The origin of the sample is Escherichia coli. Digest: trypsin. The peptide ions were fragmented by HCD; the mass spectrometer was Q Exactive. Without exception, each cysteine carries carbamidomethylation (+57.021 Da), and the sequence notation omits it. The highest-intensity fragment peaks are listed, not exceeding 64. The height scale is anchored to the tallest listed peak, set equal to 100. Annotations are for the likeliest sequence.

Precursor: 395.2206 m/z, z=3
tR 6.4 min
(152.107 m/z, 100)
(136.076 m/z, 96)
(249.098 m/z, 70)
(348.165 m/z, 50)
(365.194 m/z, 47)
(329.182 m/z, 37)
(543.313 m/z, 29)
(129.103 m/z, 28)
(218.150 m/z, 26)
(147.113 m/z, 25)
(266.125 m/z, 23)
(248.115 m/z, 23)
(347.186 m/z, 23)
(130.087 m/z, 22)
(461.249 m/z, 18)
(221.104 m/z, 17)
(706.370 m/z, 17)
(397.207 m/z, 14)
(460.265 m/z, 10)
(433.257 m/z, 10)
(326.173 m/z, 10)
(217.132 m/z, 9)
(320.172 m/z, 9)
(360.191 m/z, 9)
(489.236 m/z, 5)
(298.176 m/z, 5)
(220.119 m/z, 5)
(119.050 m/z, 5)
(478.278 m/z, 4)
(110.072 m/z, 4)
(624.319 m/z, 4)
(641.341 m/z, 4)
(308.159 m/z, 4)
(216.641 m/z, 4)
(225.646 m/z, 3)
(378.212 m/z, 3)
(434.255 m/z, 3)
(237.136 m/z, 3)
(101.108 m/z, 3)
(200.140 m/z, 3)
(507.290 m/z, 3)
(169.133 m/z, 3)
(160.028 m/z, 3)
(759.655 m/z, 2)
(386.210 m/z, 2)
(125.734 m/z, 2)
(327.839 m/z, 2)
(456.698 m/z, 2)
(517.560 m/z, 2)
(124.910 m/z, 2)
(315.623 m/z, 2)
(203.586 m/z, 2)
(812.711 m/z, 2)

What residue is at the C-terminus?
Lysine [K].

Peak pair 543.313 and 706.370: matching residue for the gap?
The observed gap, 163.057, agrees with the residue mass of tyrosine (Y), 163.063.

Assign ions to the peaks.
147.113 is y1 +K, 218.150 is y2 +A, 543.313 is y4 +K[+68.0262]E, 706.370 is y5 +Y, 266.125 is b2 +QH, 365.194 is b3 +V, 478.278 is b4 +I, 641.341 is b5 +Y, 129.103 is y1-H2O, 130.087 is y1-NH3, 200.140 is y2-H2O, 329.182 is y3-H2O, 248.115 is b2-H2O, 249.098 is b2-NH3, 348.165 is b3-NH3, 460.265 is b4-H2O, 461.249 is b4-NH3, 624.319 is b5-NH3, 237.136 is int. HV, 298.176 is int. K[+68.0262]E-CO, 308.159 is int. K[+68.0262]E-H2O, 326.173 is int. K[+68.0262]E, 360.191 is int. YK[+68.0262], 397.207 is int. K[+68.0262]EA, 489.236 is int. YK[+68.0262]E, 101.108 is immonium K, 110.072 is immonium H, 136.076 is immonium Y

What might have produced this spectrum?
QHVIYK[+68.0262]EAK [firm]